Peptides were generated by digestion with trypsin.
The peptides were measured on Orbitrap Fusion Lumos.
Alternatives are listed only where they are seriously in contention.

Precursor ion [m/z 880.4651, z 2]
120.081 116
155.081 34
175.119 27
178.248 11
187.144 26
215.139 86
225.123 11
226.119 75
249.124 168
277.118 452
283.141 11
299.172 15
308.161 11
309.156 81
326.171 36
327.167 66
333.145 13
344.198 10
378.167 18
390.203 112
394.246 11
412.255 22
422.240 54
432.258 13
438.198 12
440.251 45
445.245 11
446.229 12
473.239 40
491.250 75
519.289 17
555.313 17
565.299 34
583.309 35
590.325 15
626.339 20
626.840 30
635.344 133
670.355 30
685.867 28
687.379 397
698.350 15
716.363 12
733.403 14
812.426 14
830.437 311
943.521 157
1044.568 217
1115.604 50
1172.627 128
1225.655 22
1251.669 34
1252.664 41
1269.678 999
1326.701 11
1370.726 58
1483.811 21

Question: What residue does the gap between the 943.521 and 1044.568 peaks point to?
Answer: Spacing 101.047 -> threonine (T), residue mass 101.048.

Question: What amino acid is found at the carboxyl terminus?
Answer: Residue: arginine (R).

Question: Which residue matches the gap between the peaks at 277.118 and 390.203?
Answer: A residue mass of 113.084, that of leucine or isoleucine (L/I), matches the observed gap of 113.085.

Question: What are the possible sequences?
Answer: FELTPGATIE[Methyl]PASGTVR (0.90)

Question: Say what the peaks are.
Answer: 120.081 [imm(F)] | 155.081 [int. PG] | 175.119 [y1] | 187.144 [int. LT-CO] | 215.139 [int. LT] | 226.119 [int. PGA] | 249.124 [a2] | 277.118 [b2] | 327.167 [int. TPGA] | 390.203 [b3] | 432.258 [y4] | 440.251 [int. PGATI] | 473.239 [b4-H2O] | 491.250 [b4] | 519.289 [y5] | 583.309 [int. PGATIE[Methyl]] | 590.325 [y6] | 626.339 [y13-H2O++] | 626.840 [y13-H2O++ isotope] | 635.344 [y13++] | 670.355 [y7-NH3] | 685.867 [y14++] | 687.379 [y7] | 698.350 [b7-H2O] | 716.363 [b7] | 733.403 [y15-H2O++] | 812.426 [y8-H2O] | 830.437 [y8] | 943.521 [y9] | 1044.568 [y10] | 1115.604 [y11] | 1172.627 [y12] | 1251.669 [y13-H2O] | 1252.664 [y13-NH3] | 1269.678 [y13] | 1370.726 [y14] | 1483.811 [y15]

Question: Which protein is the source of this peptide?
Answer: Putative carbohydrate metabolism domain-containing protein (PIOMA14_II_0312, A0A0T7AP35), residues 74 to 90 (shared; other genes: 10).

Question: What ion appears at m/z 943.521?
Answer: m/z 943.521 is due to y9, that is, the last 9 residues (IEPASGTVR), charge 1+.